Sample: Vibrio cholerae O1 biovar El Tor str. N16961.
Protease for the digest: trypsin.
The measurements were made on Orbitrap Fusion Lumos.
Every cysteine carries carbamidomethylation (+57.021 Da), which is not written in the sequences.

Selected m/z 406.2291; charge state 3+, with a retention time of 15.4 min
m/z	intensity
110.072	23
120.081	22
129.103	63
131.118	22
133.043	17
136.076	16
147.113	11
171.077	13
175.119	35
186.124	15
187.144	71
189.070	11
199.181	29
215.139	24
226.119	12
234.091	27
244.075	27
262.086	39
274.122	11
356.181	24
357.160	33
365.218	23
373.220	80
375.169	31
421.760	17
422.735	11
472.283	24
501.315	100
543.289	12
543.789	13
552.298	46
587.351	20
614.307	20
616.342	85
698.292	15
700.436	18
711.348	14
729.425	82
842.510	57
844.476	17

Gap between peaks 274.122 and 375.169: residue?
Between the peaks lies a gap of 101.047, matching threonine (T), for which the residue mass is 101.048.

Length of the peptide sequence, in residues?
Its length is 10 residues.

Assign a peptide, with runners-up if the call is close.
- ICTLLDKPTR [99%]

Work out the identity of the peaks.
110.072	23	n/a
120.081	22	n/a
129.103	63	n/a
131.118	22	n/a
133.043	17	immonium C(cam)
136.076	16	n/a
147.113	11	n/a
171.077	13	n/a
175.119	35	y(1)
186.124	15	n/a
187.144	71	int(TL-CO)
189.070	11	n/a
199.181	29	n/a
215.139	24	int(TL)
226.119	12	n/a
234.091	27	int(CT-CO)
244.075	27	int(CT-H2O)
262.086	39	int(CT)
274.122	11	b(2)
356.181	24	n/a
357.160	33	b(3)-H2O
365.218	23	y(6)^2
373.220	80	y(3)
375.169	31	b(3)
421.760	17	y(7)^2
422.735	11	b(7)^2
472.283	24	y(8)^2
501.315	100	y(4)
543.289	12	y(9)-H2O^2
543.789	13	y(9)-NH3^2
552.298	46	y(9)^2
587.351	20	n/a
614.307	20	n/a
616.342	85	y(5)
698.292	15	n/a
700.436	18	n/a
711.348	14	n/a
729.425	82	y(6)
842.510	57	y(7)
844.476	17	n/a

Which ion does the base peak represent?
The annotation at m/z 501.315 is y(4), which stands for the last 4 residues (KPTR), charge 1+.

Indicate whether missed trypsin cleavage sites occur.
There are none.

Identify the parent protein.
Hypoxanthine phosphoribosyltransferase (VC_0585, Q9KUD7), residues 124 to 133.

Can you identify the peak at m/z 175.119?
The m/z 175.119 peak is y(1), meaning the last residue (R), charge 1+.